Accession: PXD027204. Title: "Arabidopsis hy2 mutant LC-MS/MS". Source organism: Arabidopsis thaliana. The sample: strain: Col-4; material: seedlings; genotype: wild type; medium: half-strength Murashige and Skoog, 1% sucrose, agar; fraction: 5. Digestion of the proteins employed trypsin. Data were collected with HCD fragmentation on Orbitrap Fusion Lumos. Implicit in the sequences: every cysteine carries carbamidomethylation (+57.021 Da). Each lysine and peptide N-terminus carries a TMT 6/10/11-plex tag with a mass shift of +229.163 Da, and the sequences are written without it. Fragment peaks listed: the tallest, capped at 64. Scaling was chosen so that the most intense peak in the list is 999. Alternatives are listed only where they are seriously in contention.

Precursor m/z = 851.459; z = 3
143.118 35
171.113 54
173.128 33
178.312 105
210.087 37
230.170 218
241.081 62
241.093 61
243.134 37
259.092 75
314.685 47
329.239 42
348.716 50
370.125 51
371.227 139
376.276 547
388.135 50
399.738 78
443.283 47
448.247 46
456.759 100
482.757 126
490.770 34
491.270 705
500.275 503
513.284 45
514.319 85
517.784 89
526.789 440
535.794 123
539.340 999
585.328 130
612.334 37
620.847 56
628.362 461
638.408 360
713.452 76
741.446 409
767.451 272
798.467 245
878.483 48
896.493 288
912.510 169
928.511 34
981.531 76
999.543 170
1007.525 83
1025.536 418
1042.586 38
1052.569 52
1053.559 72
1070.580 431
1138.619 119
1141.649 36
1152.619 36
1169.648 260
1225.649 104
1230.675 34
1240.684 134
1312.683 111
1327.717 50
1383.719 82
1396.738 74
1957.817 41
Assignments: y1 +K = 376.276, y2 +Y = 539.340, y3 +V = 638.408, y4 +E = 767.451, y5 +E = 896.493, y6 +E = 1025.536, y7 +I = 1138.619, y8 +S = 1225.649, y9 +S = 1312.683, y10 +A = 1383.719, b1 +V = 329.239, b2 +N = 443.283, b3 +A = 514.319, b4 +N = 628.362, b5 +I = 741.446, b6 +G = 798.467, b7 +N = 912.510, b8 +S = 999.543, b9 +A = 1070.580, b10 +V = 1169.648, b11 +A = 1240.684, b12 +S = 1327.717, y5-18 = 878.483, y6-18 = 1007.525, b8-18 = 981.531, b9-18 = 1052.569, b9-17 = 1053.559, b10-17 = 1152.619, b13-18 = 1396.738, a5 = 713.452, a9 = 1042.586, a10 = 1141.649, internal IG-28 = 143.118, internal IG = 171.113, internal EE-18 = 241.081, internal IE = 243.134, internal EE = 259.092, internal EEE-18 = 370.125, internal EEE = 388.135, tag ion = 230.170
Leading candidate: VNANIGNSAVASSIEEEVYK
Confidence in the match: 99%
PTMs: only the fixed ones
Formula: C105[13C]8H184N26[15N]2O38
Calculated monoisotopic mass: 2551.3535 Da
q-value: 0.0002